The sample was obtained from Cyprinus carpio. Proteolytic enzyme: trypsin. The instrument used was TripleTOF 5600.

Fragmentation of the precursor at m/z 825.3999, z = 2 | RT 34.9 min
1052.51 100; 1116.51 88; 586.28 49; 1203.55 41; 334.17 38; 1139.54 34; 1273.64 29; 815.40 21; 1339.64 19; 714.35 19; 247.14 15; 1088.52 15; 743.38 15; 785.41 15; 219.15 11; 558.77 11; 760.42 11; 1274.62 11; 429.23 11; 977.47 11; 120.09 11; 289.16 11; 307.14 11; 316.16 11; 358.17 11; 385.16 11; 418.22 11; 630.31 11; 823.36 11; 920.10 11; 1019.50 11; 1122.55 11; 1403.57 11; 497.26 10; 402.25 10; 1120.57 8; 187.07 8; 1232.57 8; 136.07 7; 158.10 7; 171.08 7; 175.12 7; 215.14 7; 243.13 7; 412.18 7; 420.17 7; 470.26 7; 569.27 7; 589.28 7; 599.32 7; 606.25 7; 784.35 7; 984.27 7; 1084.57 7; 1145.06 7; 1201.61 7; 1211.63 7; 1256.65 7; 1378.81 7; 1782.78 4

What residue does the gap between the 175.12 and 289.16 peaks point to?
They sit 114.04 apart, and that matches asparagine (N) (residue mass 114.04).

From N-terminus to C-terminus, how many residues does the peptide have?
Residues: 15.

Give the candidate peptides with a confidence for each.
VFSLSPGM[+15.9949]TQPAENR
Confidence: very strong

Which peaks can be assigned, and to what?
175.12 (y1) | 289.16 (y2) | 714.35 (y6) | 815.40 (y7) | 1116.51 (y10) | 558.77 (y10^2+) | 1203.55 (y11) | 247.14 (b2) | 334.17 (b3) | 158.10 (y1-NH3) | 569.27 (y5-NH3) | 1052.51 (y10-CH4SO) | 1139.54 (y11-CH4SO) | 316.16 (b3-H2O) | 219.15 (a2) | 412.18 (PAEN internal)

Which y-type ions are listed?
y1, y2, y6, y7, y10 and y11.

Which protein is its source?
Uncharacterized protein (A0A8C1WKK2), residues 148 to 162; the same sequence is also encoded elsewhere (other genes: 6).